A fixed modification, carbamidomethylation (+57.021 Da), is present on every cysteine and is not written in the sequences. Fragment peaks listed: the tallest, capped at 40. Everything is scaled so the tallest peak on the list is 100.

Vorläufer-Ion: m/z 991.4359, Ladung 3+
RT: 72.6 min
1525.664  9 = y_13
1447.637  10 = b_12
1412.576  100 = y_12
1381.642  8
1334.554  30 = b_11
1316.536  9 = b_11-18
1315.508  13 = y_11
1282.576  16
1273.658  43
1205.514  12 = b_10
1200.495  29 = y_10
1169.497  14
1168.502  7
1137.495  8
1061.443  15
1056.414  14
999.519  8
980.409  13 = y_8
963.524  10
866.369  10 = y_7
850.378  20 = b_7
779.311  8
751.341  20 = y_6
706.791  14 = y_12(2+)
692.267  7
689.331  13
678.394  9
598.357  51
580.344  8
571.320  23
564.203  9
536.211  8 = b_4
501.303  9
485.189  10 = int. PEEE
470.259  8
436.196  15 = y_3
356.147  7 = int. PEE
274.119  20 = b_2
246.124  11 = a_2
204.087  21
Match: SWFDKDAPEEEIIPDGYNDSLDTCR (confidence 0.99)
Modifications: only the fixed ones | Theoretical neutral mass: 2971.2818 Da | Error: +1.4 ppm | Matched intensity: 54% | Backbone bonds with an ion: 13 of 24 | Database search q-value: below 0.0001 | Measured neutral mass: 2971.286 Da | Stretches of unproven order: S1-W2, F3-D4, K5-A7, P8-E10, G16-Y17, S20-D22, T23-R25

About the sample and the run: Origin (species): Ovis aries. The sample: strain: hair sheep. The peptides result from digestion with trypsin. Instrument of acquisition: Q Exactive Plus.